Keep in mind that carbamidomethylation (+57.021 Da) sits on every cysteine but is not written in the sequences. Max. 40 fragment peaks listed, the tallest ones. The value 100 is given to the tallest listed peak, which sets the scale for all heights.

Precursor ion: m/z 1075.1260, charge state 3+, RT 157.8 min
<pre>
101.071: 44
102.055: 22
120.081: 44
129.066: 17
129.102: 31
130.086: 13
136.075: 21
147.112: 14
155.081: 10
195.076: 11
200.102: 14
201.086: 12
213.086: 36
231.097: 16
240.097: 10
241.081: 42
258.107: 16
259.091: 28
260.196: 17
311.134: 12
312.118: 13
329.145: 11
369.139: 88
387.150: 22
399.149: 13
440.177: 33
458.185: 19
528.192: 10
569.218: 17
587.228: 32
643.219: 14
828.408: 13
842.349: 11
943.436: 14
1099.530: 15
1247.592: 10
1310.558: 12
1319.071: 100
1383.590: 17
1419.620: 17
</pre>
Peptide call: EEQAEPDGEEDAKNAGFCFGVDYEEFLK
Probability: 90%
Formula: C140H199N33O53S
Precursor mass error: -1.5 ppm
Intensity explained: 92%
Cleavages seen: 9 of 27
Protein match: BMA-MYO-3 (Bma-myo-3, A0A1P6BIP7)
Protein positions: 374-401
Species: Brugia malayi
Neutral mass: 3222.356 Da
Stretches of unproven order: P6-F19, G20-V21, Y23-F26
Ions assigned:
101.07 Q immonium
102.06 a1
120.08 F immonium
129.07 int AG
129.10 y1-H2O
130.09 y1-NH3
136.08 Y immonium
147.11 y1
200.10 int QA
201.09 int AE
213.09 int PD
231.10 a2
240.10 int EQ-H2O
241.08 b2-H2O
258.11 int EQ
259.09 b2
260.20 y2
311.13 int EQA-H2O
329.15 int EQA
369.14 b3-H2O
387.15 b3
399.15 int EPDG
440.18 b4-H2O
458.19 b4
528.19 int PDGEE
569.22 b5-H2O
587.23 b5
643.22 int PDGEED
828.41 y6
943.44 y7
1099.53 y9
1310.56 y23-NH3²⁺
1319.07 y23²⁺
1383.59 y24²⁺

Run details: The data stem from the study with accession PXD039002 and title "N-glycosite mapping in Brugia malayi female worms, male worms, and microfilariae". organism=Brugia malayi. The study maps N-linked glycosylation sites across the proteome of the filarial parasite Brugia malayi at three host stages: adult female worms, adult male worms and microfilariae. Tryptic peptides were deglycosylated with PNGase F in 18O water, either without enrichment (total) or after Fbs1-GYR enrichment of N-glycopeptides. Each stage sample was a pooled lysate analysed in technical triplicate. Recorded for this sample: material: whole worms; time: adult male; treatment: PNGase F deglycosylation in 18O water; extract: total tryptic peptides (no enrichment). The digestion used trypsin. The measurements were made on Q Exactive.